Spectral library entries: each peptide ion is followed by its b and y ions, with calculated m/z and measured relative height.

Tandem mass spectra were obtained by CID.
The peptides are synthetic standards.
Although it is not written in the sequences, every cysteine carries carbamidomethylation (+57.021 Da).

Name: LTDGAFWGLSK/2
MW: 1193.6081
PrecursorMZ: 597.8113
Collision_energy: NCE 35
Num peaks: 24
215.139 124 b2
234.145 65 y2
295.668 1 y5++
330.166 34 b3
347.229 24 y3
369.203 8 y6++
387.187 21 b4
404.250 167 y4
404.721 167 y7++
433.232 4 y8++
458.225 90 b5
490.745 64 y9++
541.269 103 y10++
590.330 226 y5
605.293 22 b6
737.398 442 y6
791.372 72 b7
808.435 96 y7
848.394 23 b8
865.457 211 y8
961.478 84 b9
980.484 999 y9
1048.510 32 b10
1081.531 104 y10

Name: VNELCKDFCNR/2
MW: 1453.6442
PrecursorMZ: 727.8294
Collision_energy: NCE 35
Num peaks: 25
214.119 49 b2
289.162 79 y2
343.161 222 b3
420.195 7 y6++
430.203 7 b7++
449.193 149 y3
456.245 98 b4
500.210 94 y7++
556.752 300 y8++
583.752 8 b9++
596.261 799 y4
616.276 55 b5
621.274 328 y9++
640.774 4 b10++
678.295 538 y10++
711.288 900 y5
744.371 23 b6
839.383 539 y6
859.398 403 b7
999.414 999 y7
1006.466 52 b8
1112.498 308 y8
1166.497 35 b9
1241.540 122 y9
1280.540 34 b10

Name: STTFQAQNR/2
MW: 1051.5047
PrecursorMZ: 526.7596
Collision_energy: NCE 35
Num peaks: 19
175.119 76 y1
189.087 59 b2
289.162 279 y2
290.135 86 b3
308.662 43 y5++
382.196 82 y6++
417.220 440 y3
432.720 999 y7++
437.203 94 b4
483.244 102 y8++
488.258 962 y4
565.262 204 b5
616.316 850 y5
636.299 150 b6
763.385 491 y6
764.357 291 b7
864.432 274 y7
878.400 79 b8
965.480 1 y8

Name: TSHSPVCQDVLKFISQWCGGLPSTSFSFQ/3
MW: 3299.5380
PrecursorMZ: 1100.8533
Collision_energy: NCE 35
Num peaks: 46
326.146 3 b3
381.177 17 y3
385.169 17 b7++
413.178 23 b4
449.198 13 b8++
510.231 24 b5
528.245 30 y4
556.245 45 b10++
609.299 40 b6
615.277 32 y5
676.835 17 b12++
716.325 53 y6
750.369 71 b13++
769.330 68 b7
803.357 40 y7
806.911 223 b14++
850.427 90 b15++
897.388 76 b8
900.410 999 y8
1007.496 226 b17++
1012.415 173 b9
1013.494 199 y9
1038.996 149 y18++
1070.515 140 y10
1111.484 59 b10
1116.022 23 b19++
1127.537 106 y11
1145.072 148 y20++
1202.586 319 y21++
1224.568 157 b11
1249.601 74 b22++
1266.615 22 y22++
1287.567 117 y12
1293.117 70 b23++
1352.663 26 b12
1387.157 53 b25++
1396.165 23 y24++
1473.647 139 y13
1499.731 24 b13
1504.208 73 b27++
1600.252 2 y28++
1612.815 51 b14
1688.737 97 y15
1699.847 4 b15
1827.906 16 b16
1948.890 24 y17

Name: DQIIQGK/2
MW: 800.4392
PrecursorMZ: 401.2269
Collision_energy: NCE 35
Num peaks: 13
147.113 63 y1
204.134 103 y2
223.142 11 y4++
244.093 725 b2
332.193 159 y3
343.713 56 y6++
357.177 398 b3
445.277 587 y4
470.261 127 b4
558.361 999 y5
598.320 72 b5
655.341 48 b6
686.420 16 y6

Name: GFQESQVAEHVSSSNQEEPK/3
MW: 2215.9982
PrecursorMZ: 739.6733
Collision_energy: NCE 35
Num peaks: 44
244.166 175 y2
251.629 17 y4++
315.658 10 y5++
333.156 60 b3
373.208 60 y3
416.196 16 y7++
459.712 27 y8++
462.198 122 b4
502.251 82 y4
503.228 42 y9++
549.230 64 b5
557.252 219 b10++
606.786 209 b11++
621.291 101 y11++
630.309 95 y5
650.302 600 b12++
677.289 121 b6
685.813 218 y12++
693.818 183 b13++
721.331 637 y13++
744.352 9 y6
770.866 243 y14++
776.357 141 b7
794.355 59 b15++
831.384 213 y7
834.895 154 y15++
847.394 76 b8
858.385 67 b16++
878.411 459 y16++
918.416 436 y8
922.906 161 b17++
942.932 818 y17++
976.437 99 b9
987.427 999 b18++
1005.448 218 y9
1006.961 262 y18++
1104.517 20 y10
1113.496 11 b10
1212.564 21 b11
1241.576 11 y11
1299.596 10 b12
1370.618 3 y12
1386.628 8 b13
1473.661 4 b14

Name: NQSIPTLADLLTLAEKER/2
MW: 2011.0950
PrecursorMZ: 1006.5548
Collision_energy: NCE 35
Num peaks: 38
304.162 3 y2
330.141 16 b3
432.257 21 y3
443.225 10 b4
540.278 4 b5
561.299 23 y4
594.335 4 y10++
632.336 62 y5
641.325 6 b6
686.396 12 y12++
745.420 51 y6
754.409 16 b7
785.446 295 y14++
825.446 14 b8
841.988 79 y15++
846.468 89 y7
854.978 18 b16++
885.504 92 y16++
919.499 25 b17++
940.473 76 b9
949.533 39 y17++
959.552 61 y8
1053.557 9 b10
1072.636 140 y9
1166.642 10 b11
1187.663 93 y10
1258.700 148 y11
1267.689 8 b12
1371.784 42 y12
1380.773 7 b13
1451.810 9 b14
1472.832 20 y13
1569.885 999 y14
1580.853 5 b15
1682.969 24 y15
1708.948 8 b16
1770.001 37 y16
1837.991 27 b17

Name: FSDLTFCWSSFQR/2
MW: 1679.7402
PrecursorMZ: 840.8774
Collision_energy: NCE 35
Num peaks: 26
303.178 60 y2
350.135 179 b3
450.246 186 y3
463.219 88 b4
537.278 585 y4
559.248 68 y8++
564.266 190 b5
609.772 36 y9++
624.310 725 y5
666.314 125 y10++
711.335 198 b6
723.827 70 y11++
767.343 108 y12++
810.389 878 y6
871.365 79 b7
970.420 958 y7
1057.445 161 b8
1117.488 999 y8
1144.477 165 b9
1218.536 750 y9
1231.509 68 b10
1331.620 57 y10
1378.577 40 b11
1446.647 28 y11
1506.636 75 b12
1533.679 10 y12

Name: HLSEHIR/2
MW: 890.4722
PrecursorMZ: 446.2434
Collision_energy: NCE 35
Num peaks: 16
175.119 55 y1
234.116 22 b4++
251.150 520 b2
288.203 19 y2
302.646 11 b5++
321.172 7 y5++
338.182 22 b3
359.188 11 b6++
377.714 76 y6++
425.262 84 y3
467.225 36 b4
554.305 66 y4
604.284 23 b5
641.337 999 y5
717.368 55 b6
754.421 242 y6

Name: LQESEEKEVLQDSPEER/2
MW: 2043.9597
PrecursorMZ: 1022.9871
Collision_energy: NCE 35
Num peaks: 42
304.162 54 y2
371.193 23 b3
433.204 12 y3
458.225 11 b4
487.227 3 b8++
487.233 3 y8++
530.257 157 y4
587.267 57 b5
593.304 3 b10++
601.288 5 y10++
617.289 999 y5
657.333 3 b11++
665.336 15 y11++
716.310 67 b6
729.857 29 y12++
732.316 286 y6
758.362 6 b13++
794.378 12 y13++
837.894 153 y14++
844.405 78 b7
860.374 352 y7
871.410 3 b15++
902.416 145 y15++
966.445 19 y16++
973.447 817 b8
973.458 817 y8
1072.516 722 b9
1072.527 722 y9
1185.600 215 b10
1201.570 456 y10
1313.658 123 b11
1329.664 295 y11
1428.685 692 b12
1458.707 189 y12
1515.717 96 b13
1587.750 42 y13
1612.770 5 b14
1674.782 69 y14
1741.813 69 b15
1803.824 56 y15
1870.855 71 b16
1931.883 1 y16

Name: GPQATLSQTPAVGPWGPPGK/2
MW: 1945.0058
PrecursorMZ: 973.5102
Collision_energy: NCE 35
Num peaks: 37
301.187 16 y3
354.177 11 b4
398.240 114 y4
455.225 141 b5
455.261 141 y5
483.264 26 y10++
568.309 57 b6
582.314 5 y12++
641.341 53 y6
646.343 3 y13++
655.341 37 b7
738.393 88 y7
746.401 18 y15++
783.400 97 b8
795.415 708 y8
884.447 359 b9
894.483 133 y9
896.473 47 y18++
944.999 31 y19++
965.520 166 y10
1052.537 39 b11
1062.573 999 y11
1151.605 258 b12
1163.621 330 y12
1208.627 53 b13
1291.679 149 y13
1305.680 9 b14
1378.711 305 y14
1491.759 100 b15
1491.795 100 y15
1548.781 186 b16
1592.843 21 y16
1645.833 39 b17
1663.880 15 y17
1742.886 3 b18
1791.939 7 y18
1799.907 25 b19

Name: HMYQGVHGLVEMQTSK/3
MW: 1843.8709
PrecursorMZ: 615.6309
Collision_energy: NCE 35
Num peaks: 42
232.129 3 y4++
234.145 36 y2
269.107 192 b2
297.649 8 y5++
309.129 7 b5++
335.193 41 y3
362.171 11 y6++
427.192 234 b7++
432.170 35 b3
455.703 295 b8++
463.251 39 y4
468.247 36 y8++
496.758 18 y9++
512.245 357 b9++
560.229 95 b4
561.779 316 b10++
565.287 248 y10++
594.292 276 y5
617.250 2 b5
626.301 156 b11++
643.332 61 y12++
691.821 111 b12++
707.361 65 y13++
716.318 335 b6
723.334 271 y6
755.850 172 b13++
788.893 999 y14++
806.374 127 b14++
822.403 338 y7
849.890 84 b15++
853.377 28 b7
854.413 782 y15++
910.399 11 b8
935.487 132 y8
992.508 374 y9
1023.483 9 b9
1122.551 15 b10
1129.567 61 y10
1228.635 3 y11
1285.657 16 y12
1382.634 3 b12
1413.715 3 y13

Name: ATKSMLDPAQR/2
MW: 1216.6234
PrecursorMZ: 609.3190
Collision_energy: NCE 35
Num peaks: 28
173.092 1 b2
175.119 8 y1
260.133 1 b5++
301.187 35 b3
303.178 6 y2
350.193 1 y6++
374.189 4 b7++
374.215 4 y3
388.219 47 b4
415.713 5 y7++
422.715 2 b8++
458.234 11 b9++
459.229 4 y8++
471.267 999 y4
519.260 74 b5
523.277 320 y9++
573.800 45 y10++
586.294 225 y5
632.344 96 b6
699.378 198 y6
747.371 540 b7
830.419 170 y7
844.423 7 b8
915.460 9 b9
917.451 380 y8
1043.519 38 b10
1045.546 15 y9
1146.594 1 y10